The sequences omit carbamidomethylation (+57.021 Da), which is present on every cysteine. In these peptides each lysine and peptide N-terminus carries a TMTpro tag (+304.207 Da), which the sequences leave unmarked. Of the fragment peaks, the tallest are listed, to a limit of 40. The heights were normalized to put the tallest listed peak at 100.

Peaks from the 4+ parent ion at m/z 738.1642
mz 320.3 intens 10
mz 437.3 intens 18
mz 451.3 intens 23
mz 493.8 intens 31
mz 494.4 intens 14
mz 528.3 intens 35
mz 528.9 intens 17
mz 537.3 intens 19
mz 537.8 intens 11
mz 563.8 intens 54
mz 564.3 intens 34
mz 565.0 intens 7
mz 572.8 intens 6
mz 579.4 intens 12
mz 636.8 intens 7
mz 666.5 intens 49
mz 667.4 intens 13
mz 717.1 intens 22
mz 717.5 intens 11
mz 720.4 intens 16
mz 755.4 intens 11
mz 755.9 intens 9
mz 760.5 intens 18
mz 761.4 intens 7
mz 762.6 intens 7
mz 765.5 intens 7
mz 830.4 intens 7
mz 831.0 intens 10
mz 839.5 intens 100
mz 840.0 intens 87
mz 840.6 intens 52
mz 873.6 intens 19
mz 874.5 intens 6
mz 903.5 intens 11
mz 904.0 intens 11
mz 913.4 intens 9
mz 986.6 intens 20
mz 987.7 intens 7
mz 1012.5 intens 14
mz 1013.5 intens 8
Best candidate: NLLDLLSAQPAPCPLNYVSQK
P(correct): 0.99
Modifications: only the fixed ones
Formula: C120[13C]14H219N29[15N]4O38S
Matched intensity: 46%
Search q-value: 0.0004
Protein: ADP-ribosylation factor-binding protein GGA2 (GGA2, Q9UJY4)
Protein's organism: Homo sapiens
Observed mass: 2948.628 Da
Order taken from the database: N1-D4, P10-A11, P12-Y17
Peak annotations: b5++ (437.3); y1 (451.3); b6++ (493.8); b7++ (537.3); b8++ (572.8); y2 (579.4); y3 (666.5); y3 iso1 (667.4); y10++ (755.4); b4 (760.5); b4 iso1 (761.4); y4 (765.5); y12-H2O++ (830.4); y12++ (839.5); b5 (873.6); b5 iso1 (874.5); y13++ (903.5); b6 (986.6); b6 iso1 (987.7)

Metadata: The sample under study is from Homo sapiens. The sample: strain: Ramos; material: cells; extract: streptavidin enrichment of probe-labelled proteins (protein-directed ABPP); method: TMT multiplex, MS3, Orbitrap; multiplexed conditions: DMSO or competitors FWG-1A, FWG-1B, FWG-2A, FWG-2B (50 µM, 3 h) followed by alkyne probes FWG-3A, FWG-3B, FWG-4A, FWG-4B (10 µM, 1 h); fraction: 01. Protease used: trypsin. The spectra were recorded with CID fragmentation. The fragment scans are low resolution (about ±0.5 m/z).